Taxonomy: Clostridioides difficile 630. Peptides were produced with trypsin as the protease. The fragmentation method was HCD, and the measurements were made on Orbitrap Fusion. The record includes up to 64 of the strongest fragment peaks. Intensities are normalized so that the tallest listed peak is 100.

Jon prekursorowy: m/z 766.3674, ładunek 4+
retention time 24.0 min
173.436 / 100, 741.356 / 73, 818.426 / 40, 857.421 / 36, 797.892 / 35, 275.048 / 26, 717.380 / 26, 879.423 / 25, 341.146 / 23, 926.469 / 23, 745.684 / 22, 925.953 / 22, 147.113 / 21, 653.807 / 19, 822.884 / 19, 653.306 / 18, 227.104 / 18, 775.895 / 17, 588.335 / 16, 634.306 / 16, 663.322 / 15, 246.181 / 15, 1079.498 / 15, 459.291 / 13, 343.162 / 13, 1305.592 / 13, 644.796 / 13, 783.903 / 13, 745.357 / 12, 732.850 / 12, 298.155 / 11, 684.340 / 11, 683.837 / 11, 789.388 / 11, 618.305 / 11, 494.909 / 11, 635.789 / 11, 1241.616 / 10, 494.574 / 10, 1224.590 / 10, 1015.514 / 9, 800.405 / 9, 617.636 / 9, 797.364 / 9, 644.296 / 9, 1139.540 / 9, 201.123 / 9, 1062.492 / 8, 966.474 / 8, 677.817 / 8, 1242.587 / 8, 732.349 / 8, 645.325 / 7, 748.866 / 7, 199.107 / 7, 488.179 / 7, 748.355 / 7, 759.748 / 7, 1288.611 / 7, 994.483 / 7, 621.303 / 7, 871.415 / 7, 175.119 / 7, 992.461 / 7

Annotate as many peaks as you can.
147.113  y1+
246.181  y2+
459.291  y4+
588.335  y5+
717.380  y6+
818.426  y7+
1079.498  y9+
1305.592  y11+
653.306  y11++
797.364  b6+
1139.540  b9+
634.306  b10++
683.837  b11++
741.356  b12++
494.574  b12+++
797.892  b13++
879.423  b14++
992.461  b16++
800.405  y7-H2O+
1062.492  y9-NH3+
621.303  y11-CH4SO++
644.296  y11-H2O++
644.796  y11-NH3++
298.155  b2-NH3+
732.349  b12-H2O++
732.850  b12-NH3++
789.388  b13-NH3++
199.107  int. PE-CO
227.104  int. PE
341.146  int. PEN
343.162  int. DVQ
488.179  int. PENM(ox)
494.909  b12+++ iso1
653.807  y11++ iso1
684.340  b11++ iso1

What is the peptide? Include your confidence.
KWSEEHKDVQVDIYPENM(ox)TEENVVK, 99%

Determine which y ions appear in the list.
y1, y2, y4, y5, y6, y7, y9 and y11.

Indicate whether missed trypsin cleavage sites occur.
Cleavage did not occur after K1 and K7; the total is 2.

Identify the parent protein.
D-2-hydroxyacid dehydrogenase (NAD(+)) (ldhA, Q5U922), residues 18 to 42 (not unique: other genes encoding it, 1).